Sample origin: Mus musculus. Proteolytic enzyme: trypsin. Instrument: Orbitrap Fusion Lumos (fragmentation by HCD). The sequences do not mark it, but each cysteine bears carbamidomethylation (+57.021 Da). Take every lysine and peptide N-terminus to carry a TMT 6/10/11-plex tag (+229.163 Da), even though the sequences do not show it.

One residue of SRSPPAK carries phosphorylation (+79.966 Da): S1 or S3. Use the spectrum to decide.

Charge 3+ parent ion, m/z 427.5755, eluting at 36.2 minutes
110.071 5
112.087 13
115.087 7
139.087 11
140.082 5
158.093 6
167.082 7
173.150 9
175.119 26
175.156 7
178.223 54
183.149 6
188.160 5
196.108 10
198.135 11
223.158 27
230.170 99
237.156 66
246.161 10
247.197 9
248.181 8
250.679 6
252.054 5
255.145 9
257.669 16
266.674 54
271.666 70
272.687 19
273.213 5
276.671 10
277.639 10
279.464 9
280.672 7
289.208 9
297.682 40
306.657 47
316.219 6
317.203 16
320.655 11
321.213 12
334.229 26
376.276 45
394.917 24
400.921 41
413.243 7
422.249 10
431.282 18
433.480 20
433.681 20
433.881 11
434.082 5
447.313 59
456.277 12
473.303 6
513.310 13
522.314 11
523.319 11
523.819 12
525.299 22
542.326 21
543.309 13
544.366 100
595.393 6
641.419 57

Ion evidence (b2²⁺ at 237.156, b1 at 317.203 and b2 at 473.303) fits S3, not S1. The modification is placed on S3, which gives SRS[Phospho]PPAK.

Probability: 0.99
Fragment matches: 544.366 = y3 | 230.170 = cleaved tag | 271.666 = b3-H3PO4²⁺ | 237.156 = b2²⁺ | 447.313 = y2 | 641.419 = y4 | 376.276 = y1 | 394.917 = p-H3PO4³⁺ | 542.326 = b3-H3PO4 | 272.687 = y3²⁺ | 317.203 = b1 | 112.087 = imm R-NH3 | 321.213 = y4²⁺ | 456.277 = b2-NH3 | 320.655 = b3²⁺ | 289.208 = a1 | 473.303 = b2